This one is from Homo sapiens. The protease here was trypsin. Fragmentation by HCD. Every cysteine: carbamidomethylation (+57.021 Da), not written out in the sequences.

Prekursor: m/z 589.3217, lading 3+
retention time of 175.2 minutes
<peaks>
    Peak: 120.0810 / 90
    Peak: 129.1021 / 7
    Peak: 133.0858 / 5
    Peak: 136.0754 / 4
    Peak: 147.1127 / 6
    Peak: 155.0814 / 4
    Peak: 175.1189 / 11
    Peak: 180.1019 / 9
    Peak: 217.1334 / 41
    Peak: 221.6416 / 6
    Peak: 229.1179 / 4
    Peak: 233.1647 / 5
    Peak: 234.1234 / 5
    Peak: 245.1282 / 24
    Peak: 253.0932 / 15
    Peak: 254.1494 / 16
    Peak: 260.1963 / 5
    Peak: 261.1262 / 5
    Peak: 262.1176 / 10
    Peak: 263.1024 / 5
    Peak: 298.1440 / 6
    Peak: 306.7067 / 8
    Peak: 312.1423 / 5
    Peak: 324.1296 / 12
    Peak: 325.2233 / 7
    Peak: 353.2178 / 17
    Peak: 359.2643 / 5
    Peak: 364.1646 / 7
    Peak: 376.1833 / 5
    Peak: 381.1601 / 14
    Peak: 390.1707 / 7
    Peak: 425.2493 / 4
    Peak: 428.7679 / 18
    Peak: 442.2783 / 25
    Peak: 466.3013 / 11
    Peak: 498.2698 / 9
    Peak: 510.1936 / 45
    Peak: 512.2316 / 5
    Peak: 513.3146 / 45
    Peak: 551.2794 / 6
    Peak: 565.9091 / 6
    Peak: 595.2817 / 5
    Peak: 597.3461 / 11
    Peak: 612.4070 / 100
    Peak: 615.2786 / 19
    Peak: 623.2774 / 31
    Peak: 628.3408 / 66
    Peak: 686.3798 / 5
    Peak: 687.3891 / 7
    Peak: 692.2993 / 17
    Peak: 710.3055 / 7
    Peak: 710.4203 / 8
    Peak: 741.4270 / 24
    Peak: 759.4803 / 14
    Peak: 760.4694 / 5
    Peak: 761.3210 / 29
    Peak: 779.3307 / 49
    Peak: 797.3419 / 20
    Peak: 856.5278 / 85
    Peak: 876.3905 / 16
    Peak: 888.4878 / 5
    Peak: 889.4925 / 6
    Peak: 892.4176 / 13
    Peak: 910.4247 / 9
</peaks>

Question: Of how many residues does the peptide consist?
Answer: Number of residues: 17.

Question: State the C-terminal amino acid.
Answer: It is lysine (K).

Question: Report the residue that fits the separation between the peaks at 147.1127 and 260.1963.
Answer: Gap 113.0836: leucine or isoleucine (L/I), residue mass 113.0841.

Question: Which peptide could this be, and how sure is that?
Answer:
1. DHAGEISSLPFPGVVLK (very high, 99%)

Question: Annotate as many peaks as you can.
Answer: 147.1127 is y1, 260.1963 is y2, 359.2643 is y3, 612.4070 is y6, 306.7067 is y6^2, 759.4803 is y7, 856.5278 is y8, 428.7679 is y8^2, 253.0932 is b2, 324.1296 is b3, 510.1936 is b5, 623.2774 is b6, 312.1423 is b6^2, 710.3055 is b7, 797.3419 is b8, 910.4247 is b9, 129.1021 is y1-H2O, 692.2993 is b7-H2O, 779.3307 is b8-H2O, 390.1707 is b8-H2O^2, 892.4176 is b9-H2O, 595.2817 is a6, 155.0814 is int(PG), 217.1334 is int(PF-CO), 245.1282 is int(PF), 254.1494 is int(PGV), 353.2178 is int(PGVV), 466.3013 is int(PGVVL), 498.2698 is int(PFPGV), 120.0810 is imm F

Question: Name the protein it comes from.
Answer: FYN-binding protein 1 (FYB1, O15117), residues 249 to 265.

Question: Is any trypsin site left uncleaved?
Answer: Missed sites: 0.

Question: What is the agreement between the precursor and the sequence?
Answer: The error is +1.3 ppm, given a calculated m/z of 589.3210.